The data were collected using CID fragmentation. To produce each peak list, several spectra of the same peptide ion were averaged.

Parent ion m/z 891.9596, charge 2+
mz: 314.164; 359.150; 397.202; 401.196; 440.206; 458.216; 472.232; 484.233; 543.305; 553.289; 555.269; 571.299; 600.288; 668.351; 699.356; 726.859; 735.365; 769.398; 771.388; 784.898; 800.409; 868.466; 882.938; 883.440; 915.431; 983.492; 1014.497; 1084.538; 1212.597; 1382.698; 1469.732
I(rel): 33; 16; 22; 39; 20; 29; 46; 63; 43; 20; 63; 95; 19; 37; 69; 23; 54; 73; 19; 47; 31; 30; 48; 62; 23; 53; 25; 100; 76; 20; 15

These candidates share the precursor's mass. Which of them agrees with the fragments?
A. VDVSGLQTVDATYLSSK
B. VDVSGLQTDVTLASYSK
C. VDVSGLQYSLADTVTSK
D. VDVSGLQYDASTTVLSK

Candidate B, VDVSGLQTDVTLASYSK. Matched b and y ions by option: 15 for A, 21 for B, 11 for C and 11 for D.

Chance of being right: 0.99
Peak annotations: b3 = 314.16 | internal DVSG = 359.15 | y3 = 397.20 | b4 = 401.20 | b5-H2O = 440.21 | b5 = 458.22 | y4 = 484.23 | a6 = 543.31 | b6-H2O = 553.29 | y5 = 555.27 | b6 = 571.30 | y6 = 668.35 | b7 = 699.36 | y14-NH3²⁺ = 726.86 | y14²⁺ = 735.37 | y7 = 769.40 | y15²⁺ = 784.90 | b8 = 800.41 | y8 = 868.47 | precursor-H2O²⁺ = 882.94 | precursor-NH3²⁺ = 883.44 | b9 = 915.43 | y9 = 983.49 | b10 = 1014.50 | y10 = 1084.54 | y11 = 1212.60 | y13 = 1382.70 | y14 = 1469.73